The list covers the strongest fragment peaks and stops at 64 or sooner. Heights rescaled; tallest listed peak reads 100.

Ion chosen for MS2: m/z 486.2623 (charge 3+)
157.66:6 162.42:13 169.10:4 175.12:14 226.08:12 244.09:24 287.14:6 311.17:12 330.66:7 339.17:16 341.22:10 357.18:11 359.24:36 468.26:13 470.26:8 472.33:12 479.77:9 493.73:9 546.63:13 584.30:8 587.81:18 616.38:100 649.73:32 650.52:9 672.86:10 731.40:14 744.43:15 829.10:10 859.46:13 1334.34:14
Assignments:
- 175.12: y1 +R
- 359.24: y3 +AL
- 472.33: y4 +I
- 616.38: y6 +GS
- 744.43: y7 +Q
- 244.09: b2 +EN
- 357.18: b3 +L
- 470.26: b4 +L
- 584.30: b5 +N
- 226.08: b2-18
- 339.17: b3-18
- 341.22: NLL internal
Proposed sequence: ENLLNEQGSIALR
Match probability: 99%
Also possible: n/a
Mods: none
Calculated monoisotopic mass: 1455.7682 Da
Precursor mass error: -2.1 ppm
Explained intensity: 55%
Bonds covered: 9 of 12
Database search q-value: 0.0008
Residues whose order the peaks leave open: E1-N2, G8-S9, A11-L12

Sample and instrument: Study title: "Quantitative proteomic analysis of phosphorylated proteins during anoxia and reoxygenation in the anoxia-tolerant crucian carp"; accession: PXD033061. The analysed material came from Carassius carassius. Recorded for this sample: material: brain; extract: phosphopeptides (TiO2 enrichment). The digesting enzyme was trypsin. The peptides were measured on Q Exactive.